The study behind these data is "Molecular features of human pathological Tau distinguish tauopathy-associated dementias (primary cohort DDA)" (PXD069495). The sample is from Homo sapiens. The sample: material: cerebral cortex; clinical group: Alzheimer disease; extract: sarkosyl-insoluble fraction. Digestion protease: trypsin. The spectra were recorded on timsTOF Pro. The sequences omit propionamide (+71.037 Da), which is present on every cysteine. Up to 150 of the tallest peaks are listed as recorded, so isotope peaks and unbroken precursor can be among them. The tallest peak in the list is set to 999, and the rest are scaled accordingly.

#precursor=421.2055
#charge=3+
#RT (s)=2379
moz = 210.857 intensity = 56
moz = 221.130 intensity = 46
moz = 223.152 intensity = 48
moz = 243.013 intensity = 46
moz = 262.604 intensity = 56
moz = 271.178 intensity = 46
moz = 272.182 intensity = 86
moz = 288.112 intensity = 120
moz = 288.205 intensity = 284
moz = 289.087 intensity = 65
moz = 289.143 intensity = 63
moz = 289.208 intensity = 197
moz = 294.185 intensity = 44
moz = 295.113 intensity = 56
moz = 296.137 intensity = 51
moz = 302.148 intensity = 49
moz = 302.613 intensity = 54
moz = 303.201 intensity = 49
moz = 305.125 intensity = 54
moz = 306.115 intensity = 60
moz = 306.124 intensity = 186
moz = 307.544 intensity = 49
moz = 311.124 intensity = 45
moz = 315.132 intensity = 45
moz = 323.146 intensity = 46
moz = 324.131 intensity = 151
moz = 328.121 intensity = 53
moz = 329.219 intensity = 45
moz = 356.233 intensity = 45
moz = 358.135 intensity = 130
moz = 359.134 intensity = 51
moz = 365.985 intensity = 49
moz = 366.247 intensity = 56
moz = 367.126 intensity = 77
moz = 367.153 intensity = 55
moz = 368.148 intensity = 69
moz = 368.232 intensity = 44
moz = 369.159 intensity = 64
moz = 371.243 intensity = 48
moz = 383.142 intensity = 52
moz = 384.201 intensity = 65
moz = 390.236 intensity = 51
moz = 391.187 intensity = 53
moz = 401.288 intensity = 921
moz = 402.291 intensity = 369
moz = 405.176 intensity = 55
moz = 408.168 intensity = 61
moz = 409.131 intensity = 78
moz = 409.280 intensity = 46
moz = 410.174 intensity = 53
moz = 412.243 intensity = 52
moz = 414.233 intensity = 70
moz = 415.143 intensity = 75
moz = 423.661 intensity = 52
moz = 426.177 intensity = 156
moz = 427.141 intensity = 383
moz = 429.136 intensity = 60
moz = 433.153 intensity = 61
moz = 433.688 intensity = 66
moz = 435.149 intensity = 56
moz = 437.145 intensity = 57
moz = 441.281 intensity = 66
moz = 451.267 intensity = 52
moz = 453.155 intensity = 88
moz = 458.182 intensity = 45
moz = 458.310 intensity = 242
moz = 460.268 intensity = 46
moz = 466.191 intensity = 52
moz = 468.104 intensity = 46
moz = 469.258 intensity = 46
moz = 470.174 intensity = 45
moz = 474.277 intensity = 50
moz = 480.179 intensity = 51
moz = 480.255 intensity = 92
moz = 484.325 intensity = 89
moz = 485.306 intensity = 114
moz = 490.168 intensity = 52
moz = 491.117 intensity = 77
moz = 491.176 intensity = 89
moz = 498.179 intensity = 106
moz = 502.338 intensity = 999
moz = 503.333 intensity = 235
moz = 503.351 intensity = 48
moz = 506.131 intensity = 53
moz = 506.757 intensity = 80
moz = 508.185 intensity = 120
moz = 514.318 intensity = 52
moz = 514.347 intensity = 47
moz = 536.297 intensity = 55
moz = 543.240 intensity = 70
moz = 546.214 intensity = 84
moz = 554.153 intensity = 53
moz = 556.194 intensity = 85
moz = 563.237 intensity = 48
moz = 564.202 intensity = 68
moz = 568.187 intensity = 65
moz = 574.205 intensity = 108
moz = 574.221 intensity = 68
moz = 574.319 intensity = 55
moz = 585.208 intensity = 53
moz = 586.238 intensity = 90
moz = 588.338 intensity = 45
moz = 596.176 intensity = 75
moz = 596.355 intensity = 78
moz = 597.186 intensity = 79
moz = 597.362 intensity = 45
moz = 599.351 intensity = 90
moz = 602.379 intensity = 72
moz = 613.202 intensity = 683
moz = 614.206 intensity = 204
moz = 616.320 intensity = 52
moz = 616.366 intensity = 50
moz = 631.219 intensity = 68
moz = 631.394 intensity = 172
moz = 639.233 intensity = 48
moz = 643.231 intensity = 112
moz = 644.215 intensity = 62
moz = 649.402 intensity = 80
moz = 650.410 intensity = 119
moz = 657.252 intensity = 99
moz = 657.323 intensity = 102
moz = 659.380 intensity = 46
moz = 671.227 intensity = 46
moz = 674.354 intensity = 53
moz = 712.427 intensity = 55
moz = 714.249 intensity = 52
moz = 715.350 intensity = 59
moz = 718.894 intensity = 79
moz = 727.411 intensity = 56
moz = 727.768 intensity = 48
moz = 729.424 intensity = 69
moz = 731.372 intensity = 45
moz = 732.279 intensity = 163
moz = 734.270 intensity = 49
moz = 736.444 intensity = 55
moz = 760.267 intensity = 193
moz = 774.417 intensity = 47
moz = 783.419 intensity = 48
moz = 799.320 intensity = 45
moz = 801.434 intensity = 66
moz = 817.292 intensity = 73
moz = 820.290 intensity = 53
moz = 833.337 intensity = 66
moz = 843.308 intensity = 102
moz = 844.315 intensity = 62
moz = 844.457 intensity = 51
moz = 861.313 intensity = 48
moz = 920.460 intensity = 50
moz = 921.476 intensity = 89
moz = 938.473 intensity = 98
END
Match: GEHCDFTILR
Assignment confidence: 0.99
PTMs: only the fixed ones
Chemical formula: C54H84N16O17S
Calculated mass: 1260.5921 Da
Mass error: +2.0 ppm
Matched intensity: 41%
Measured neutral mass: 1260.595 Da
Residues the ladder does not order: G1-H3, L9-R10
Labelled peaks: 502.338: y4; 401.288: y3; 613.202: b5; 427.141: internal HCD; 402.291: y3+i; 288.205: y2; 614.206: b5+i; 760.267: b6; 306.124: b3-H2O; 631.394: y5-H2O; 732.279: a6; 324.131: b3; 485.306: y4-NH3; 574.205: internal HCDF; 498.179: b4; 843.308: b7-H2O; 938.473: y7; 484.325: y4-H2O; 649.402: y5; 844.315: b7-H2O+i; 585.208: a5; 296.137: a3; 920.460: y7-H2O; 861.313: b7; 271.178: y2-NH3